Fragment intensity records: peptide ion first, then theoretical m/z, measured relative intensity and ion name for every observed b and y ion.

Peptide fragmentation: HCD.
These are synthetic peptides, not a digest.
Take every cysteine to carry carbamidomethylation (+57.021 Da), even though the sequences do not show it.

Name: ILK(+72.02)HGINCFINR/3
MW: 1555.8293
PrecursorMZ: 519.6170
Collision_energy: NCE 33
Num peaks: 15
175.119 28 y1
201.627 2 y3++
227.175 10 b2
282.679 4 b4++
289.162 40 y2
311.190 7 b5++
402.246 100 y3
424.753 7 b7++
427.292 8 b3
549.314 79 y4
564.350 6 b4
621.372 31 b5
734.456 16 b6
848.499 16 b7
993.493 13 y8

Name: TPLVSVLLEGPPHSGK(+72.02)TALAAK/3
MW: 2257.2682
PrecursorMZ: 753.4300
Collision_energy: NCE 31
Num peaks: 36
147.113 67 y1
199.108 40 b2
218.150 30 y2
289.187 33 y3
312.192 100 b3
402.271 12 y4
411.260 34 b4
416.250 1 y8++
473.308 2 y5
498.292 20 b5
574.356 11 y6
597.361 22 b6
625.349 47 y12++
653.859 42 y13++
710.445 30 b7
714.398 6 b14++
718.381 31 y14++
774.472 1 y7
774.923 37 y15++
823.529 6 b8
831.465 68 y16++
880.999 13 y17++
918.525 18 y9
924.515 67 y18++
952.571 1 b9
974.049 37 y19++
1009.593 4 b10
1030.591 9 y20++
1055.584 13 y10
1106.646 4 b11
1152.637 20 y11
1249.690 32 y12
1306.711 26 y13
1435.754 6 y14
1548.838 9 y15
1661.922 3 y16

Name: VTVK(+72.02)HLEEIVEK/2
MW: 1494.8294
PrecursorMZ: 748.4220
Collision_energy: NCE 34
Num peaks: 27
147.113 73 y1
201.123 60 b2
276.155 63 y2
300.192 16 b3
375.224 47 y3
440.250 6 b7++
488.308 23 y4
498.772 24 y8++
500.308 16 b4
504.772 14 b8++
561.314 3 b9++
598.830 57 y9++
617.350 19 y5
637.367 34 b5
648.364 24 y10++
698.888 27 y11++
746.393 30 y6
750.451 26 b6
859.477 56 y7
879.493 26 b7
996.536 100 y8
1008.536 91 b8
1121.620 57 b9
1196.652 44 y9
1220.688 19 b10
1295.721 14 y10
1349.731 13 b11

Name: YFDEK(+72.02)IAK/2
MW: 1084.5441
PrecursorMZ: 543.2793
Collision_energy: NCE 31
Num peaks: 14
147.113 16 y1
218.150 18 y2
311.139 11 b2
331.234 14 y3
388.213 1 y6++
426.166 4 b3
461.748 2 y7++
531.350 13 y4
555.209 1 b4
660.393 21 y5
755.325 1 b5
775.420 100 y6
922.488 48 y7
939.446 1 b7

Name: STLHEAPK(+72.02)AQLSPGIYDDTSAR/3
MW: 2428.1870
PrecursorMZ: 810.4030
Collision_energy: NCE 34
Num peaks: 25
175.119 20 y1
189.087 3 b2
333.188 3 y3
434.236 20 y4
439.230 7 b4
468.743 20 b8++
504.261 14 b9++
547.759 19 y10++
549.263 17 y5
568.273 16 b5
639.310 38 b6
664.290 11 y6
736.362 3 b7
747.365 4 y14++
827.353 32 y7
936.479 24 b8
940.437 7 y8
997.458 27 y9
1007.516 18 b9
1094.511 100 y10
1135.574 23 b10
1181.543 34 y11
1248.658 4 b11
1294.627 11 y12
1335.690 4 b12

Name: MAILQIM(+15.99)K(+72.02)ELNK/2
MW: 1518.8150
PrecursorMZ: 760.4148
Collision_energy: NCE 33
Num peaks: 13
147.113 26 y1
203.085 100 b2
261.156 22 y2
316.169 73 b3
374.240 24 y3
429.253 11 b4
503.282 9 y4
557.312 6 b5
703.398 24 y5
850.434 32 y6
963.518 44 y7
1091.577 48 y8
1204.661 37 y9